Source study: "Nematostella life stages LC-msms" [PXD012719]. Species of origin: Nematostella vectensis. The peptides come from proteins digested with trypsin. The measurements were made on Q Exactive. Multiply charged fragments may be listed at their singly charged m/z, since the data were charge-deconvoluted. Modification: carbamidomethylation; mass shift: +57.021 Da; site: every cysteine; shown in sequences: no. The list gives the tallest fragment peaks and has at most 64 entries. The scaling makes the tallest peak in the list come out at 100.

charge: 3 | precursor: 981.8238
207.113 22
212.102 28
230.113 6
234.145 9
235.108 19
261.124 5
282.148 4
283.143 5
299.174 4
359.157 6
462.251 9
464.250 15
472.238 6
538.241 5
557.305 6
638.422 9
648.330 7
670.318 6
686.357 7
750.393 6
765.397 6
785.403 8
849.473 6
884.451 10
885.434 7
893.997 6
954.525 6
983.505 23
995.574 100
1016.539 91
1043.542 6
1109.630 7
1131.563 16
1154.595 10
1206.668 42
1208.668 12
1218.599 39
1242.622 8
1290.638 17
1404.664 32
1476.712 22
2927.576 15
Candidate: GKADDVQAVTQELLADASDPLSAWLDSK
Conf.: strong
Calculated mass: 2942.4509 Da | Precursor error: -0.5 ppm | Matched intensity: 36% | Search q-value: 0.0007 | Protein match: Cysteine--tRNA ligase, cytoplasmic (NEMVEDRAFT_v1g159064, A7RID2) | Order taken from the database: G1-V9, T10-A15, D16-A17, P20-A23, L25-D26, S27-K28
Fragment matches: y2 = 234.15, b5-H2O²⁺ = 235.11, int(TQE) = 359.16, y4 = 462.25, int(TQEL) = 472.24, y5 = 648.33, b9 = 884.45, y9 = 1016.54, y10 = 1131.56, y11 = 1218.60, y13 = 1404.66